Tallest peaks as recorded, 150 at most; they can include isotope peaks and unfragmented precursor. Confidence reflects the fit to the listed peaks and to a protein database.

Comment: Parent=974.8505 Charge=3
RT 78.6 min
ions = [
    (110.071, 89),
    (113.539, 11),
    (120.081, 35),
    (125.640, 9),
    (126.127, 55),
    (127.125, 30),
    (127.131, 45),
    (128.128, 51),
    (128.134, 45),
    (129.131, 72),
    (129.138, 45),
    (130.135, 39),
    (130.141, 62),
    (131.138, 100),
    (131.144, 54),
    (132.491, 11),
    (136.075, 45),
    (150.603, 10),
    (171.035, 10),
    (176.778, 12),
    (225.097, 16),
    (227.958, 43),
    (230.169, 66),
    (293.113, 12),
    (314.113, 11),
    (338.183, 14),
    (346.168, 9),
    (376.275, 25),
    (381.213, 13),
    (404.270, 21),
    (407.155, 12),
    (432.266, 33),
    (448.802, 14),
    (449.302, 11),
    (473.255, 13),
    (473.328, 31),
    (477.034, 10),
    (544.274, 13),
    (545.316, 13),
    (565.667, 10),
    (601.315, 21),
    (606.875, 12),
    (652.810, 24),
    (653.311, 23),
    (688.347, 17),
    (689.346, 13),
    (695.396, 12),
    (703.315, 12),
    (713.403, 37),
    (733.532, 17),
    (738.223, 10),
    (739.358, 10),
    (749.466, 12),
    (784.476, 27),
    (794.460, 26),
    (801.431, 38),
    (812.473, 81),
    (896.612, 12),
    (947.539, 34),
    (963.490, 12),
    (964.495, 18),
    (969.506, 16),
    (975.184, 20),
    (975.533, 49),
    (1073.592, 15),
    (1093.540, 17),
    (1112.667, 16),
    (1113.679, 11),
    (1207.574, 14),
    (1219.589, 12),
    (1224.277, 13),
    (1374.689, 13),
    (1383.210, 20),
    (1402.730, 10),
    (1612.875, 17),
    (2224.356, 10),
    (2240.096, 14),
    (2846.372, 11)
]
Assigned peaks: 376.28 (y1 +K[TMT6plex]); 733.53 (y2 +K[TMT6plex]); 448.80 (y3^2 +Y); 1112.67 (y5 +SE); 473.26 (b2 +[TMT6plex]-NE); 601.32 (b3 +Q); 688.35 (b4 +S); 801.43 (b5 +I); 964.50 (b6 +Y); 1093.54 (b7 +E); 1207.57 (b8 +N); 407.16 (int(YEN)); 120.08 (immonium F); 136.08 (immonium Y); 230.17 (intact tag); 126.13 (reporter); 127.13 (reporter); 127.13 (reporter); 128.13 (reporter); 128.13 (reporter); 129.13 (reporter); 129.14 (reporter); 130.14 (reporter); 130.14 (reporter); 131.14 (reporter); 131.14 (reporter); 449.30 (y3^2 M+1); 689.35 (b4 M+1); 1113.68 (y5 M+1)
Candidate sequences: {"[TMT6plex]-NEQSIYENIDFEVSEYK[TMT6plex]K[TMT6plex]": "99%"}
Chemical formula: C123[13C]12H207N26[15N]3O42
Calculated mass: 2921.5267 Da
Bonds covered: 11 of 17
Order taken from the database: N1-E2, I9-V13, S14-E15

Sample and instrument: Species sampled: Drosophila melanogaster. Sample conditions: material: embryos; time: 18-24 h after egg laying; extract: anti-HA immunoprecipitation; mixed conditions: BRWD3-HA IP and Oregon-R control IP, 3 replicates each. The peptides result from digestion with trypsin. Instrument: Orbitrap Fusion (fragmentation by HCD).